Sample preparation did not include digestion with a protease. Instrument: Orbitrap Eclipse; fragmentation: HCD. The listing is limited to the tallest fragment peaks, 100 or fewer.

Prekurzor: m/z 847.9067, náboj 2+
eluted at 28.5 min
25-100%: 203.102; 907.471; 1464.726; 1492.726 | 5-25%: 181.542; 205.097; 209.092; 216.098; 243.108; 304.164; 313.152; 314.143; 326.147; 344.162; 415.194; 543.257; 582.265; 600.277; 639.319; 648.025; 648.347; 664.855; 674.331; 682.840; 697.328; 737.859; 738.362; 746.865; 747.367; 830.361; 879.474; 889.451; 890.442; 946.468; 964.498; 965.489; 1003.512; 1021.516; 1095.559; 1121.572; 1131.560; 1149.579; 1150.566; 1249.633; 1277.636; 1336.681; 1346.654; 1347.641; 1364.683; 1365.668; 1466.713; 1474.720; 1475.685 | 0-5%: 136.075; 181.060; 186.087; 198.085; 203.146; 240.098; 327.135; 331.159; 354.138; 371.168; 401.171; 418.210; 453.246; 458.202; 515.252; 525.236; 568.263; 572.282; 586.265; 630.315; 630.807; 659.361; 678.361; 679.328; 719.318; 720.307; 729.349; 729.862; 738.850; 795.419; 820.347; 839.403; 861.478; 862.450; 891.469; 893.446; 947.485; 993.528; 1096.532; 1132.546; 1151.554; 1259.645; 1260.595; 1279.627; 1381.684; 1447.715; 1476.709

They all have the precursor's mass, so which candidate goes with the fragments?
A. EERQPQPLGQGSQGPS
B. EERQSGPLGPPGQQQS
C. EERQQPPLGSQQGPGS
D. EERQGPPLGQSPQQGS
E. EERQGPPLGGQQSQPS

E, that is, EERQGPPLGGQQSQPS. The counts of b and y ions that match are 5 for A, 2 for B, 2 for C, 7 for D and 16 for E.

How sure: 99%
Ions assigned: internal QG (186.087), y2+ (203.102), internal QS (216.098), y3-H2O+ (313.152), y3-NH3+ (314.143), internal QQS-H2O (326.147), y3+ (331.159), internal QQS (344.162), internal GGQQ (371.168), y4-NH3+ (401.171), b3+ (415.194), internal PLGGQ (453.246), b4-H2O+ (525.236), b4+ (543.257), a5+ (572.282), b5-H2O+ (582.265), b5+ (600.277), b12-H2O++ (630.315), b12-NH3++ (630.807), b12++ (639.319), b13-NH3++ (674.331), b6-H2O+ (679.328), b13++ (682.840), b6+ (697.328), b14-H2O++ (737.859), b14-NH3++ (738.362), b14++ (746.865), b14++ isotope (747.367), p-NH3++ (839.403), a8+ (879.474), b8-H2O+ (889.451), b8-NH3+ (890.442), b8+ (907.471), b9-H2O+ (946.468), b9-NH3+ (947.485), b9+ (964.498), b10-H2O+ (1003.512), b10+ (1021.516), y11+ (1095.559), a11+ (1121.572), b11-H2O+ (1131.560), b11-NH3+ (1132.546), b11+ (1149.579), a12+ (1249.633), b12-H2O+ (1259.645), b12-NH3+ (1260.595), b12+ (1277.636), b13-H2O+ (1346.654), b13-NH3+ (1347.641), b13+ (1364.683), a14+ (1464.726), b14-H2O+ (1474.720), b14-NH3+ (1475.685), b14+ (1492.726)